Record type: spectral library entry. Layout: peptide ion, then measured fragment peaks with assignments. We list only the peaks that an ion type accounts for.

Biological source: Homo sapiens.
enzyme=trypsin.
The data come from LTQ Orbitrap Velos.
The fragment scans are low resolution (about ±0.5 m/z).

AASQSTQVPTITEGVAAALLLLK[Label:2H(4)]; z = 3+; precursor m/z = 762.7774
BEGIN PEAKS
373.27 (34) y7++
377.27 (113) y3
490.36 (198) y4
491.34 (56) y4 M+1
533.77 (89) b11-H2O++
603.44 (200) y5
674.42 (365) y6
686.31 (186) b14++
745.40 (999) y7
746.39 (347) y7 M+1
773.32 (330) b8
807.02 (453) b17++ or y16++
816.53 (356) y8
817.50 (158) y8 M+1
842.54 (417) b18++
899.02 (430) b19++
915.54 (114) y9
955.60 (453) b20++
971.55 (123) b10
972.58 (274) y10
973.55 (154) y10 M+1
1012.15 (368) b21++
1066.54 (41) b11-H2O
1067.53 (43) b11-NH3
1068.73 (201) b22++
1101.67 (45) y11
1202.72 (52) y12
1203.65 (40) y12 M+1
END PEAKS
Confidence: 0.99